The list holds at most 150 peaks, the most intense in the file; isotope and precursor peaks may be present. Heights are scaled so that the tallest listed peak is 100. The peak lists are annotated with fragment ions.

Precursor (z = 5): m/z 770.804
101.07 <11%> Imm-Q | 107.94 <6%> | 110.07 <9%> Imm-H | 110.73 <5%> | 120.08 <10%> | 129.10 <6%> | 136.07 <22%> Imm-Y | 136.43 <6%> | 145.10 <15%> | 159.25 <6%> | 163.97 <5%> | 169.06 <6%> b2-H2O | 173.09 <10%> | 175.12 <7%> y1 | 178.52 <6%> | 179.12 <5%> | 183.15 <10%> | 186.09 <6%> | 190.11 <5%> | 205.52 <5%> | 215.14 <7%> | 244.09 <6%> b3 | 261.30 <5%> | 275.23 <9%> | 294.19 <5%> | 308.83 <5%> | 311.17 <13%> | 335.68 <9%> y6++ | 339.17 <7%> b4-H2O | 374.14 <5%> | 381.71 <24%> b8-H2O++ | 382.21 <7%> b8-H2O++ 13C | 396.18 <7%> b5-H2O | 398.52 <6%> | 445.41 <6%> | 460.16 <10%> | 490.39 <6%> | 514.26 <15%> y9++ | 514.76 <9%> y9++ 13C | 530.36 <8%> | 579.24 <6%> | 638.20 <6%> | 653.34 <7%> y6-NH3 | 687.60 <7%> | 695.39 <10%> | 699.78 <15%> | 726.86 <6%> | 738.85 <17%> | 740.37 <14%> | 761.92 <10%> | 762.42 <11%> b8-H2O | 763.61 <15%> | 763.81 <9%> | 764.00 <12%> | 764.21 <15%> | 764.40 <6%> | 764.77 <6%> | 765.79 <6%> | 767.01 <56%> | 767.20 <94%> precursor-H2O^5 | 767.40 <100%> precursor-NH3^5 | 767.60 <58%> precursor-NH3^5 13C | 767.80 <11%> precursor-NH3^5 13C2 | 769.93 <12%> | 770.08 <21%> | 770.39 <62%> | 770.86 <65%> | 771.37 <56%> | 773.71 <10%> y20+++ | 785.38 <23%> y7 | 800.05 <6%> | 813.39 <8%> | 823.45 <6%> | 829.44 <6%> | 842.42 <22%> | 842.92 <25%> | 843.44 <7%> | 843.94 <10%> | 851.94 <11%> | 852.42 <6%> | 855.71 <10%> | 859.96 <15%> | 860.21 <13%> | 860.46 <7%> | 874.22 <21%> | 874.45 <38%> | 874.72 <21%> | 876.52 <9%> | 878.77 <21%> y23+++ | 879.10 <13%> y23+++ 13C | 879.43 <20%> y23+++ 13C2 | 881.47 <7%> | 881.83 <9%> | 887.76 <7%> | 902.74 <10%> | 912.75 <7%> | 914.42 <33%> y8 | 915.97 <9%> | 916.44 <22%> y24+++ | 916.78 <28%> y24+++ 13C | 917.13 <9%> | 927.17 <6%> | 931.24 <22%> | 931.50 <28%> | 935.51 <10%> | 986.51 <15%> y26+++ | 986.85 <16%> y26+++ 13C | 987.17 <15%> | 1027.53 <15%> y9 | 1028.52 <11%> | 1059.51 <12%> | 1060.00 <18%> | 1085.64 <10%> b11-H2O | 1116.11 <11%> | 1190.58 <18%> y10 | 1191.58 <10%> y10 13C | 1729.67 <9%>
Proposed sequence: Q(deam)GGLGPIRIPLLSDLTHQISKDYGVYLEDSGHTLR (0.50); QGGLGPIRIPLLSDLTHQISKDYGVYLEDSGHTLR at M+1 (0.20); QGGLGPIRIPLLSDLTHQ(deam)ISKDYGVYLEDSGHTLR (0.20)
Protein: Peroxiredoxin-4 (PRDX4, Q13162)
Taxon: Homo sapiens
Observed mass: 3848.984 Da

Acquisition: The material is from Homo sapiens. For digestion, trypsin was used. The data were collected using HCD fragmentation.